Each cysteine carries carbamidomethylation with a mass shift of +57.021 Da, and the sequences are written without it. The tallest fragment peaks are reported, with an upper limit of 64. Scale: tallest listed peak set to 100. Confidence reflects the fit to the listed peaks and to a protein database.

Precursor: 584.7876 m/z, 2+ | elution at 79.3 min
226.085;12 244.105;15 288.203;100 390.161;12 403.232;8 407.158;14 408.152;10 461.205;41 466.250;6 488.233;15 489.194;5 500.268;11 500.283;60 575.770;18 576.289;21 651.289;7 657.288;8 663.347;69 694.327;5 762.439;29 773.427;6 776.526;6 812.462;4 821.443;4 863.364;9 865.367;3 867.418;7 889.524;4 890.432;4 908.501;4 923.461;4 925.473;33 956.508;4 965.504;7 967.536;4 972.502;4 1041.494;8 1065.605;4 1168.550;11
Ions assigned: 288.203 (y2), 403.232 (y3), 500.283 (y4), 663.347 (y5), 925.473 (y7), 407.158 (b3), 226.085 (b2-H2O), 489.194 (b4-NH3), 863.364 (b7-H2O)
Rank 1: QDYVYPDIR
Confidence in the match: 0.99
PTMs: none
Chemical formula: C53H77N13O17
Error: +3.9 ppm
Share of listed intensity explained: 52%
Bonds covered: 6 of 8
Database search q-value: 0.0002
Residues whose order the peaks leave open: Q1-D2, I8-R9

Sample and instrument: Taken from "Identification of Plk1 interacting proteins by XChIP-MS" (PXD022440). The sample was obtained from Xenopus laevis. Experimental condition: material: chromatin immunoprecipitate from sperm nuclei replicated in egg extract; extract: formaldehyde cross-linked chromatin immunoprecipitation, in-gel tryptic digest. Digestion was done with trypsin. Tandem mass spectra were obtained on TripleTOF 4600.